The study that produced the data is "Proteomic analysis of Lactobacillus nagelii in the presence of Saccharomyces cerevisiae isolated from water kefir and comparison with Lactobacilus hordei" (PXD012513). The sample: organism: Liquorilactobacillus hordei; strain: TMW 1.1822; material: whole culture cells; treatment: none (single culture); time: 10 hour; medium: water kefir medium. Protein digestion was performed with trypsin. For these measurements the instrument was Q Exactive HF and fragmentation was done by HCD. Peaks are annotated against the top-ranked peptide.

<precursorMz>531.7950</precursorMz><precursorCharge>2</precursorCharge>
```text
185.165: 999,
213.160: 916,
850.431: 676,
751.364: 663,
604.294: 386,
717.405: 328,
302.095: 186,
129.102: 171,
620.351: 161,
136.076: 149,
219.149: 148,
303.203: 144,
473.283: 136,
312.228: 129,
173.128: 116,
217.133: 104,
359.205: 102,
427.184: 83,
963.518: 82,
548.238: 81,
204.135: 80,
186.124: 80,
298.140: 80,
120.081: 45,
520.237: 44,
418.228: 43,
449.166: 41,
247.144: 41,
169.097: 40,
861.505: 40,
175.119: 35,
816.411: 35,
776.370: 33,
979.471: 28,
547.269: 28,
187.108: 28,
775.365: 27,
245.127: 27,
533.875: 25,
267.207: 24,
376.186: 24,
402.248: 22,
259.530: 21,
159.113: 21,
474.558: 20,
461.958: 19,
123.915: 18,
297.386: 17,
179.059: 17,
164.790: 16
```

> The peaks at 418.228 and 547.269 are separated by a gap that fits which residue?
Peak-to-peak difference 129.041; matches glutamate (E), residue mass 129.043.

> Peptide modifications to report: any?
No, none to report.

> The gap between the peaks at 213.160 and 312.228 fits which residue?
The residue matching the gap of 99.068 is valine (V), residue mass 99.068.

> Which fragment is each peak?
204.135 is y2, 303.203 is y3, 418.228 is y4, 547.269 is y5, 604.294 is y6, 751.364 is y7, 376.186 is y7 2+, 850.431 is y8, 963.518 is y9, 213.160 is b2, 312.228 is b3, 129.102 is y1-H2O, 186.124 is y2-H2O, 187.108 is y2-NH3, 185.165 is a2, 219.149 is internal-VF-CO, 247.144 is internal-VF, 449.166 is internal-FGED, 120.081 is imm F

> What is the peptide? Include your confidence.
VLVFGEDVGK, probability 99%

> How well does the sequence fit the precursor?
That is an error of -0.2 ppm, since the calculated m/z is 531.7951.

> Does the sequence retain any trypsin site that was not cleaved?
Missed sites: 0.

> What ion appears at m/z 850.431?
The peak at m/z 850.431 comes from y8, that is, the last 8 residues (VFGEDVGK), charge 1+.

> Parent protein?
Alpha-ketoacid dehydrogenase subunit beta (BSQ50_00250, A0A3Q8CLB3, Liquorilactobacillus nagelii), residues 24 to 33; number of other genes with the same peptide: 1.